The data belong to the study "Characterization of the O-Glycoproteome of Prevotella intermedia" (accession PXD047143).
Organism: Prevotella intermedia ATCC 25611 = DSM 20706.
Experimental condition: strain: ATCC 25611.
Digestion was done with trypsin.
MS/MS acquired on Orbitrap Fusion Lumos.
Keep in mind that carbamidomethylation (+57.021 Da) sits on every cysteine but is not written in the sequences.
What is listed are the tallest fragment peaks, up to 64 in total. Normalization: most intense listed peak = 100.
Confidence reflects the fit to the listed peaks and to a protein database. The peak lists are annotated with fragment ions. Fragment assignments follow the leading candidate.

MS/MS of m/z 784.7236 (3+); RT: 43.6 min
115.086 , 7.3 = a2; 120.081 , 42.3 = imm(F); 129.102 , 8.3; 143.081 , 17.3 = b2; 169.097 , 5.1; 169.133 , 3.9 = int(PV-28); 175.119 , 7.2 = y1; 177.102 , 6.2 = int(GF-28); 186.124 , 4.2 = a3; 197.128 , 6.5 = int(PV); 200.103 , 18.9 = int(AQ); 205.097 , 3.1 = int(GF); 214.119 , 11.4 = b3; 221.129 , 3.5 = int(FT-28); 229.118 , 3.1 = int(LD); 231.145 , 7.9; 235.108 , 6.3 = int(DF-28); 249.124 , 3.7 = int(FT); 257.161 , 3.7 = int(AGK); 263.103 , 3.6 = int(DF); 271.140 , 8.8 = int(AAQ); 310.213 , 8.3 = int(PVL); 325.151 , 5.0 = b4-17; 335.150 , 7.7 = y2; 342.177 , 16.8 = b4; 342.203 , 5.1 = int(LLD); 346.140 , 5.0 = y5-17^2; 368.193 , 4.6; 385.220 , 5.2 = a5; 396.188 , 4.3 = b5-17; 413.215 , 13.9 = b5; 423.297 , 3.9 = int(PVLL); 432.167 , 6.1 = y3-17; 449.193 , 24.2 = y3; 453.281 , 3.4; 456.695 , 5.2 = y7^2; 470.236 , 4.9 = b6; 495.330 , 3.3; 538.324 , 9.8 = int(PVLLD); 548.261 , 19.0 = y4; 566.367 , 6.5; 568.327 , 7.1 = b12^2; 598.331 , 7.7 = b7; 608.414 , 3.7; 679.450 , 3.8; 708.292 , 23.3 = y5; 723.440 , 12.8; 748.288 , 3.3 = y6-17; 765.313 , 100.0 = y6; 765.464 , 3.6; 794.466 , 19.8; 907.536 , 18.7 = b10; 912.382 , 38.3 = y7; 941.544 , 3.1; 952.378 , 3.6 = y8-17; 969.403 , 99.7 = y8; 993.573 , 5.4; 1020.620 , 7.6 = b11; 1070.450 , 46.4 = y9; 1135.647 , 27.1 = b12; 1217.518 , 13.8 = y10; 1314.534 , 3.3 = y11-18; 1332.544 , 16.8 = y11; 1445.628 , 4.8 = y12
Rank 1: AAAQAGKPVLLDFTGFGCVNCR, very strong
Modified residues: only the fixed ones
Precursor error: -1.1 ppm
Share of listed intensity explained: 89%
Cleavages seen: 18 of 21
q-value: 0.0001
Neutral mass: 2351.149 Da
Order taken from the database: P8-L10